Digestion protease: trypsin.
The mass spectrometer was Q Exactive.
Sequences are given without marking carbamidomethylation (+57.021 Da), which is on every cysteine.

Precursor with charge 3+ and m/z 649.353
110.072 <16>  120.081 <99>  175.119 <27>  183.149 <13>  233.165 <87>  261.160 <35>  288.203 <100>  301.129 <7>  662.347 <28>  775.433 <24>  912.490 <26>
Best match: IFLADTPLYHISATDIR (strong)
Elemental formula: C90H140N22O26; Theoretical neutral mass: 1945.0309 Da; Explained intensity: 97%; Backbone bonds with an ion: 6 of 16; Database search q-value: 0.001; Residues whose order the peaks leave open: I1-F2, L3-Y9, S12-D15
What each peak is:
mz,ion
110.072,imm H
120.081,imm F
175.119,y1
233.165,a2
261.160,b2
288.203,y2
301.129,internal YH
662.347,y6
775.433,y7
912.490,y8